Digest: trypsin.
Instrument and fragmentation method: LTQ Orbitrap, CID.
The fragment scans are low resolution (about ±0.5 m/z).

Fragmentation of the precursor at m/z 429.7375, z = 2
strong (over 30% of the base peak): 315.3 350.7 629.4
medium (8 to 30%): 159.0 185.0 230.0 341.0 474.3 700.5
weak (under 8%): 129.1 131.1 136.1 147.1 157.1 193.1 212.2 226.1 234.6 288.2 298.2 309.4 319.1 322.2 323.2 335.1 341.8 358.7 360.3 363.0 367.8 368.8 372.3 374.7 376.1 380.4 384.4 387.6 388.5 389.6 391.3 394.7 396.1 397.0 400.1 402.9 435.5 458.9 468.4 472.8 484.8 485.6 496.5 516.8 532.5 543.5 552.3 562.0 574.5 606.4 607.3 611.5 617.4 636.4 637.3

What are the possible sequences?
SAAPSANLK
How sure: 99%

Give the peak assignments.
[(131.1, "a2"), (159.0, "b2"), (230.0, "b3"), (315.3, "y6++"), (350.7, "y7++"), (396.1, "b5-H2O"), (532.5, "y5"), (629.4, "y6"), (700.5, "y7")]

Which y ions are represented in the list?
y5, y6 and y7.

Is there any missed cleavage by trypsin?
No, none.

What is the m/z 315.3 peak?
Ion y6++ is the peak at m/z 315.3: the last 6 residues (PSANLK), charge 2+.